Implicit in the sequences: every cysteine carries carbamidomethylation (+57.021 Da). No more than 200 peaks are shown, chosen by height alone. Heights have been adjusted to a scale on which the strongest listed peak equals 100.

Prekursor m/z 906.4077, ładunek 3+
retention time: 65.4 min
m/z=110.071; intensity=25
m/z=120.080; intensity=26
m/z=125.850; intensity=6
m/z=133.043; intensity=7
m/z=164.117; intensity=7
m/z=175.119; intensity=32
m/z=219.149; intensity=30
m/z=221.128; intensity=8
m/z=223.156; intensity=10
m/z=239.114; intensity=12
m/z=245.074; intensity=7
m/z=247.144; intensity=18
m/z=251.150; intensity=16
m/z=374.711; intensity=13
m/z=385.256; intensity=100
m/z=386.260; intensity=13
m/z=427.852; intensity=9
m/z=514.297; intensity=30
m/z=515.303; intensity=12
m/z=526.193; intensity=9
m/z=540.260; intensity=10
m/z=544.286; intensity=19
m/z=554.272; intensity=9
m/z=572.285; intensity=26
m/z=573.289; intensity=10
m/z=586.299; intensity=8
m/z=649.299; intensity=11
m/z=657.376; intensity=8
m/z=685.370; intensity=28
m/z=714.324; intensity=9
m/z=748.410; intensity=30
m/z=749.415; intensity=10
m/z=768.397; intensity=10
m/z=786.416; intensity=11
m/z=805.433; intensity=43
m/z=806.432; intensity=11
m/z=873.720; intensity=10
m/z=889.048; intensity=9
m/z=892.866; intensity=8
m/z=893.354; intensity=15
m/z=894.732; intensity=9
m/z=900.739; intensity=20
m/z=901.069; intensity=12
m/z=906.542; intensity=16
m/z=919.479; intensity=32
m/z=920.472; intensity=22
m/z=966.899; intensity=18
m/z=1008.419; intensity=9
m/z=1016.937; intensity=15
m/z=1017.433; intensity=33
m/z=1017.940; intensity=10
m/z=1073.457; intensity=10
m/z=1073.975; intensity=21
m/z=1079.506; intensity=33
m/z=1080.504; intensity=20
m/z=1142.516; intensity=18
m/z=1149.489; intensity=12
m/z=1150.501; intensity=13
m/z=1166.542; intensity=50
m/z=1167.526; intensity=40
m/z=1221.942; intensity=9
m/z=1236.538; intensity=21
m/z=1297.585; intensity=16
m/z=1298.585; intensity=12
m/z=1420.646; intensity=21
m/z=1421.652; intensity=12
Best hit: VFSTHLTFNEDEMSCNGPHEPIR, probability 99%
Modified residues: only the fixed ones
Elemental formula: C116H173N33O39S2
Monoisotopic mass: 2716.2010 Da
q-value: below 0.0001
Source protein: Rhoptry neck protein RON5 (RON5, S8ERS3)
Location: 1499-1521
Observed mass: 2716.201 Da
Stretches of unproven order: V1-F2, S3-H5, N9-E12, P18-H19, P21-I22
Ion assignments: 175.119 is y1, 385.256 is y3, 514.297 is y4, 748.410 is y6, 374.711 is y6^2+, 805.433 is y7, 919.479 is y8, 1079.506 is y9, 540.260 is y9^2+, 1166.542 is y10, 1297.585 is y11, 649.299 is y11^2+, 892.866 is y15^2+, 1016.937 is y17^2+, 1073.457 is y18^2+, 247.144 is b2, 572.285 is b5, 685.370 is b6, 786.416 is b7, 1420.646 is b12, 1008.419 is y17-17^2+, 554.272 is b5-18, 768.397 is b7-18, 219.149 is a2, 544.286 is a5, 657.376 is a6, 900.739 is parent-17^3+, 223.156 is int. HL-28, 239.114 is int. TH, 251.150 is int. HL, 110.071 is Imm-H, 120.080 is Imm-F, 133.043 is Imm-C(cam), 386.260 is y3 isotope, 515.303 is y4 isotope, 573.289 is b5 isotope, 749.415 is y6 isotope, 806.432 is y7 isotope, 901.069 is parent-17^3+ isotope, 1017.433 is y17^2+ isotope, 1017.940 is y17^2+ 2nd isotope, 1080.504 is y9 isotope, 1298.585 is y11 isotope, 1421.652 is b12 isotope

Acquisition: Sample origin: Toxoplasma gondii ME49. The sample: strain: ME49; extract: in-gel tryptic digest. Protein cleavage by trypsin. The spectra were recorded on Orbitrap Eclipse.